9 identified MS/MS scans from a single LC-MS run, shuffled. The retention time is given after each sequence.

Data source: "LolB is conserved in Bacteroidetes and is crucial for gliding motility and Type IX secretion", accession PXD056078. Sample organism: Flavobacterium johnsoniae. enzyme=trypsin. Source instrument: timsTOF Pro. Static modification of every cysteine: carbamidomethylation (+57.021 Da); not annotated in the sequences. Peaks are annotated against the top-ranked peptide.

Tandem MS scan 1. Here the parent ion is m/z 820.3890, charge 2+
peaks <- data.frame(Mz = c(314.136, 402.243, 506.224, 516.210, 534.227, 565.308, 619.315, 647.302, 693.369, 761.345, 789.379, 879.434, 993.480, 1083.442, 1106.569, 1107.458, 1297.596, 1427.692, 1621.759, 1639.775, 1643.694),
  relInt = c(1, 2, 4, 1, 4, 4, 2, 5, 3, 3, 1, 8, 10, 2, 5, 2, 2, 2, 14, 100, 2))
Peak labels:
| m/z | ion |
|---|---|
| 402.243 | y3 +NIR |
| 565.308 | y4 +Y |
| 693.369 | y5 +Q |
| 879.434 | y7 +GE |
| 993.480 | y8 +N |
| 1106.569 | y9 +L |
| 1427.692 | y12 +TGY |
| 314.136 | b3 +PDT |
| 534.227 | b5 +GY |
| 647.302 | b6 +L |
| 761.345 | b7 +N |
| 516.210 | b5-H2O |
| 506.224 | a5 |
| 1639.775 | parent |
Rank 1: PDTGYLNGEQYNIR
Match confidence: secure
Retention time: 32.1 min

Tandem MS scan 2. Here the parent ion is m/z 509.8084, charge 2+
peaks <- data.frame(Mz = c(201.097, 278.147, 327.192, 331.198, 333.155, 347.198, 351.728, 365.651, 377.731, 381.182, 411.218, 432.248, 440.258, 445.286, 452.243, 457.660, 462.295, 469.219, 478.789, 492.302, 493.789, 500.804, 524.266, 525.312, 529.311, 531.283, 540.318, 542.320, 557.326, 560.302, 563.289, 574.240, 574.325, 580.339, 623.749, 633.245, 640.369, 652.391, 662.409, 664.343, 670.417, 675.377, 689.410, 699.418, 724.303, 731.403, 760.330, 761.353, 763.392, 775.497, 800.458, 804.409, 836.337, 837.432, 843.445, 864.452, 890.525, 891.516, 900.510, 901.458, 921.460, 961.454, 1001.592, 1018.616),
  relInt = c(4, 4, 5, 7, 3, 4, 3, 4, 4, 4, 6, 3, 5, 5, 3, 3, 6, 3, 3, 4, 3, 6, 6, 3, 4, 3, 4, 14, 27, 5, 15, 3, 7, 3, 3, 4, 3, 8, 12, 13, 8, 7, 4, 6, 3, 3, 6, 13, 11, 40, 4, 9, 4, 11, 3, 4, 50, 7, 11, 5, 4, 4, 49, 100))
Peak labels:
| m/z | ion |
|---|---|
| 462.295 | y4 |
| 662.409 | y6 +TV |
| 775.497 | y7 +L |
| 890.525 | y8 +D |
| 670.417 | b6 |
| 331.198 | y3-H2O |
| 500.804 | parent-H2O²⁺ |
| 1018.616 | parent |
Rank 1: KDLTVLTTK
Match confidence: secure
Retention time: 20.3 min

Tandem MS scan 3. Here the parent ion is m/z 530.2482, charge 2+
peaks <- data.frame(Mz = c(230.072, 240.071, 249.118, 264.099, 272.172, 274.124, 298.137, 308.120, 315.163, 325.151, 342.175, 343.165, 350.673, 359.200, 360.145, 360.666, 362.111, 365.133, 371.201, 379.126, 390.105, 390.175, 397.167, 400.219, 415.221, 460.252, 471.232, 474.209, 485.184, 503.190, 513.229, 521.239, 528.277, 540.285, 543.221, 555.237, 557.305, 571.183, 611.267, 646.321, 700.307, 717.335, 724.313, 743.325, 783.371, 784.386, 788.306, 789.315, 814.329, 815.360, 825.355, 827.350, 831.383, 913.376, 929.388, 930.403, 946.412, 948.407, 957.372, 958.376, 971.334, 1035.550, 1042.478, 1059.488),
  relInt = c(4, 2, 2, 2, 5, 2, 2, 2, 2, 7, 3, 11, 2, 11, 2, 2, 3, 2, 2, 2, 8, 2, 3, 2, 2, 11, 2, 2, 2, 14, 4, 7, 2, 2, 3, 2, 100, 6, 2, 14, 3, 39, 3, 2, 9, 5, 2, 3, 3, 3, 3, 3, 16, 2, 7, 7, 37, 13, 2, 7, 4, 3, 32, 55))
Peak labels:
| m/z | ion |
|---|---|
| 272.172 | y2 +PR |
| 359.200 | y3 +S |
| 460.252 | y4 +T |
| 557.305 | y5 +P |
| 717.335 | y6 +C |
| 831.383 | y7 +N |
| 946.412 | y8 +N[Deamidated] |
| 343.165 | b3 +LN[Deamidated]N |
| 503.190 | b4 +C |
| 342.175 | y3-NH3 |
| 540.285 | y5-NH3 |
| 700.307 | y6-NH3 |
| 929.388 | y8-NH3 |
| 325.151 | b3-H2O |
| 485.184 | b4-H2O |
| 315.163 | a3 |
| 521.239 | parent-H2O²⁺ |
| 1059.488 | parent |
| 390.105 | internal N[Deamidated]NC |
Rank 1: LN[Deamidated]NCPTSPR
Match confidence: secure
Retention time: 11.5 min

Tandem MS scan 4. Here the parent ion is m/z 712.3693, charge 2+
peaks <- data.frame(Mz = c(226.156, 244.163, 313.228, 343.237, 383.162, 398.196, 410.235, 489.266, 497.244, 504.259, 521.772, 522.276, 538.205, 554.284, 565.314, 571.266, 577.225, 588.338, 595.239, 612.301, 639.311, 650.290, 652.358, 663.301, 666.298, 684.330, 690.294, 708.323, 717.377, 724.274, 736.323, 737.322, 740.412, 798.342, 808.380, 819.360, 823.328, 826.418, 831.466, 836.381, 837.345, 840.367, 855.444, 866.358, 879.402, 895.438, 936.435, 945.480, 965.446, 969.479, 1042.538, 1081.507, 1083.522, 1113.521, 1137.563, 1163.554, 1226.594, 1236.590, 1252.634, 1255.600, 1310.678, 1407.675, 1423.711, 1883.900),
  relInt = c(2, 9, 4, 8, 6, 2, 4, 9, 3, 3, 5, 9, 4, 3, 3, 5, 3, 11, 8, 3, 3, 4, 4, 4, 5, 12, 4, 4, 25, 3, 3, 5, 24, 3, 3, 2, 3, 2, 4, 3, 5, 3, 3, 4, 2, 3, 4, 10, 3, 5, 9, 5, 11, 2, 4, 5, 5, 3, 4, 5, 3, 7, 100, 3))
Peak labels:
| m/z | ion |
|---|---|
| 244.163 | y2 +PK |
| 343.237 | y3 +V |
| 740.412 | y6 +PNW |
| 855.444 | y7 +D |
| 969.479 | y8 +N |
| 1083.522 | y9 +N |
| 684.330 | b7 |
| 895.438 | b9 +PN |
| 1081.507 | b10 +W |
| 226.156 | y2-H2O |
| 1236.590 | y11-NH3 |
| 1163.554 | b11-NH3 |
Rank 1: LGGLNNDPNWVPK
Match confidence: secure
Retention time: 34.5 min

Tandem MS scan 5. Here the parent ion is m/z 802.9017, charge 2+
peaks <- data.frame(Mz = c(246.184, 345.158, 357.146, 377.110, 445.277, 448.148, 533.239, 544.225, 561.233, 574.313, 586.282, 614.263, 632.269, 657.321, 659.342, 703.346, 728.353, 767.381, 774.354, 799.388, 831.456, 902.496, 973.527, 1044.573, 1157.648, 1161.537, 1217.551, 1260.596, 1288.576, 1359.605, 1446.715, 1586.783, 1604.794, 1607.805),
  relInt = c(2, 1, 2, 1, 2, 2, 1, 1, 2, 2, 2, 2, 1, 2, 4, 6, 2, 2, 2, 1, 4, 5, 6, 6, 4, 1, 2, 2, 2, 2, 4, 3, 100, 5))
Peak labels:
| m/z | ion |
|---|---|
| 246.184 | y2 +VK |
| 445.277 | y5 +GAA |
| 574.313 | y6 +E |
| 831.456 | y8 +KE |
| 902.496 | y9 +A |
| 973.527 | y10 +A |
| 1044.573 | y11 +A |
| 1157.648 | y12 +L |
| 659.342 | y13²⁺ +C |
| 1446.715 | y14 +E |
| 767.381 | y15²⁺ +S |
| 448.148 | b4 |
| 561.233 | b5 +L |
| 632.269 | b6 +A |
| 774.354 | b8 +AA |
| 1217.551 | b12 |
| 1288.576 | b13 +A |
| 1359.605 | b14 +A |
| 614.263 | b6-H2O |
| 533.239 | a5 |
| 1604.794 | parent |
| 345.158 | internal CLA |
| 377.110 | internal SEC |
Rank 1: ASECLAAAKEEGAAVK
Match confidence: secure
Retention time: 17.7 min

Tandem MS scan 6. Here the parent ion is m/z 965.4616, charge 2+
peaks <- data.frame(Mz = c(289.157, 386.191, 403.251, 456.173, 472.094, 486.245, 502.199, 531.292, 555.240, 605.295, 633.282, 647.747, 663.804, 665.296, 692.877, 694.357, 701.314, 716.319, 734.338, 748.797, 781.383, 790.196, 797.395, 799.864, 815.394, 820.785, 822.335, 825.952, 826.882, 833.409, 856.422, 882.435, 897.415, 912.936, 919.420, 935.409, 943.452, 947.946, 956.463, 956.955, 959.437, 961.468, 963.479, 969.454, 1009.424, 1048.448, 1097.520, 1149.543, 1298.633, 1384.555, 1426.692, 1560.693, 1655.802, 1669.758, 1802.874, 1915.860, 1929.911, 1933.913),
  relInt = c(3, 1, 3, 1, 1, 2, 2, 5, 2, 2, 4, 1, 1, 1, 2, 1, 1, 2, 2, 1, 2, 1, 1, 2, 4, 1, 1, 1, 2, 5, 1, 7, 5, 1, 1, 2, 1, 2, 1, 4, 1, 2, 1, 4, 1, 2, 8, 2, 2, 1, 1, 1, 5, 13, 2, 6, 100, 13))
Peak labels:
| m/z | ion |
|---|---|
| 289.157 | y2 +NR |
| 531.292 | y4 +EI |
| 694.357 | y5 +Y |
| 781.383 | y6 +S |
| 882.435 | y7 +T |
| 969.454 | y8 +S |
| 1097.520 | y9 +Q |
| 1426.692 | y12 +ETV |
| 799.864 | y14²⁺ +GD |
| 1669.758 | y15 +A |
| 633.282 | b6 |
| 734.338 | b7 +T |
| 833.409 | b8 +V |
| 961.468 | b9 +Q |
| 1149.543 | b11 +ST |
| 826.882 | y15-NH3²⁺ |
| 716.319 | b7-H2O |
| 815.394 | b8-H2O |
| 943.452 | b9-H2O |
| 605.295 | a6 |
| 956.463 | parent-H2O²⁺ |
| 956.955 | parent-NH3²⁺ |
| 1929.911 | parent |
Rank 1: FIAGDETVQSTSYEINR
Match confidence: secure
Retention time: 31.5 min

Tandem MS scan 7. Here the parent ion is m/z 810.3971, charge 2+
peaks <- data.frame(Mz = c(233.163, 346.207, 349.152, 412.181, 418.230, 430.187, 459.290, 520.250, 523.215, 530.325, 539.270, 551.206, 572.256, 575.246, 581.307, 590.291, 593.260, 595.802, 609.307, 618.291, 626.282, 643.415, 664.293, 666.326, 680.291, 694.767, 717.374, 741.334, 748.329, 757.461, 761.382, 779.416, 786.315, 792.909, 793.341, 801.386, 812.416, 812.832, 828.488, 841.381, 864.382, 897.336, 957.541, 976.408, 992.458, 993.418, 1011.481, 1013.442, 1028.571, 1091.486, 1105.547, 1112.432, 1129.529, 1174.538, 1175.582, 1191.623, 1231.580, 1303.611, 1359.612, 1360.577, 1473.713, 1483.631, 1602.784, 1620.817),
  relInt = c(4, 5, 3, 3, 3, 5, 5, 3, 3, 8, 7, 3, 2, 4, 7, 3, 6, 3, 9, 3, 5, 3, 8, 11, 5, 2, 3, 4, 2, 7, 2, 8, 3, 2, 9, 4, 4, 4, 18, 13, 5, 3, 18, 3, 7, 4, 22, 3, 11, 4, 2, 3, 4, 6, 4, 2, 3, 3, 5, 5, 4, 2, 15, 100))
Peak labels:
| m/z | ion |
|---|---|
| 626.282 | y5 |
| 841.381 | y7 +TN |
| 1011.481 | y9 +GI |
| 1174.538 | y10 +Y |
| 1231.580 | y11 +G |
| 1359.612 | y13 +GA |
| 609.307 | b6 |
| 666.326 | b7 +G |
| 779.416 | b8 +I |
| 412.181 | y7-H2O²⁺ |
| 233.163 | a2 |
| 581.307 | a6 |
| 801.386 | parent-H2O²⁺ |
| 349.152 | internal GAGY |
Rank 1: FLGAGYGITNSYNSR
Match confidence: secure
Retention time: 34.0 min

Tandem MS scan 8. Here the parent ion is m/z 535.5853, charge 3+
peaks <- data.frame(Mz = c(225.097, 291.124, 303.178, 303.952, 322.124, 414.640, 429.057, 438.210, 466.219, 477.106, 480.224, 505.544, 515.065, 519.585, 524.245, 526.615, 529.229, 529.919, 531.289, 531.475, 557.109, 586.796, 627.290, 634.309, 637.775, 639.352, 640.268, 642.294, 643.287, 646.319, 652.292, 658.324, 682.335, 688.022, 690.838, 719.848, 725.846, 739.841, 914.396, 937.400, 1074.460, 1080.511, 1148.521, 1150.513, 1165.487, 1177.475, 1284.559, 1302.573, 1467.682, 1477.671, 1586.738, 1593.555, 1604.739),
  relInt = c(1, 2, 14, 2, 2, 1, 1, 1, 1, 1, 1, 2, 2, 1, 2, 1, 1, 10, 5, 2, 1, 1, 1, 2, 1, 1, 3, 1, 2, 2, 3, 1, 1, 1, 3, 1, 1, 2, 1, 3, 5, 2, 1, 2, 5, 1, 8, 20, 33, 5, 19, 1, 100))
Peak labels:
| m/z | ion |
|---|---|
| 303.178 | y2 +QR |
| 531.289 | y4 +LD |
| 646.319 | y5 +D |
| 1080.511 | y8 +N[Deamidated]RY |
| 690.838 | y11²⁺ +NVS |
| 1467.682 | y12 +S |
| 225.097 | b2 +HS |
| 438.210 | b4 +NV |
| 640.268 | b6 +SN[Deamidated] |
| 480.224 | b8²⁺ +RY |
| 1074.460 | b9 +D |
| 1302.573 | b11 +LD |
| 1150.513 | y9-NH3 |
| 1284.559 | b11-H2O |
| 1604.739 | parent |
Rank 1: HSNVSN[Deamidated]RYDLDQR
Match confidence: secure
Retention time: 14.2 min

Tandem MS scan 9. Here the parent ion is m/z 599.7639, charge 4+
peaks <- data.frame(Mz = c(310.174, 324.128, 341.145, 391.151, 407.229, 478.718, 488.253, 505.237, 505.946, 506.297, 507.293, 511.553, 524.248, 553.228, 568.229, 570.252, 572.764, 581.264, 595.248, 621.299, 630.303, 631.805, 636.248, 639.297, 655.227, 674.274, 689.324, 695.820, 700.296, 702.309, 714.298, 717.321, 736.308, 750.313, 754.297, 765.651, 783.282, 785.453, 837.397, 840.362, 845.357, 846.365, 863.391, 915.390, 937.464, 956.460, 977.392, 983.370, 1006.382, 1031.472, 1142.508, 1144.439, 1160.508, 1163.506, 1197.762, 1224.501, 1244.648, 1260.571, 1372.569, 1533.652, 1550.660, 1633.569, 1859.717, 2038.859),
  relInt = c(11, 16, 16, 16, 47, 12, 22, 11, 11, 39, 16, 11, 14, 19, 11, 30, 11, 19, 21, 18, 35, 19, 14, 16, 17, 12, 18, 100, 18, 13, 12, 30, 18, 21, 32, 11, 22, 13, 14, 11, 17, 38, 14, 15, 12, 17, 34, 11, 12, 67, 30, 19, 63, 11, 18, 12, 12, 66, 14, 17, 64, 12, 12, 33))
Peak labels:
| m/z | ion |
|---|---|
| 310.174 | y2 +YK |
| 407.229 | y3 +P |
| 506.297 | y4 +V |
| 837.397 | y7 +TDD |
| 1031.472 | y9 +GH |
| 1160.508 | y10 +E |
| 630.303 | y11²⁺ +V |
| 695.820 | y12²⁺ +M |
| 1550.660 | y13 +C |
| 840.362 | y14²⁺ +E |
| 2038.859 | y17 +PDF |
| 570.252 | b5 |
| 717.321 | b6 +F |
| 846.365 | b7 +E |
| 1006.382 | b8 +C |
| 956.460 | y8-H2O |
| 1142.508 | y10-H2O |
| 621.299 | y11-H2O²⁺ |
| 1533.652 | y13-NH3 |
| 341.145 | b3-NH3 |
| 553.228 | b5-NH3 |
| 700.296 | b6-NH3 |
| 674.274 | b11-H2O²⁺ |
| 689.324 | a6 |
| 595.248 | parent-H2O⁴⁺ |
| 324.128 | internal EGH |
| 488.253 | internal KPDF |
Rank 1: NDKPDFECMVEGHTDDVPYK
Match confidence: secure
Retention time: 32.8 min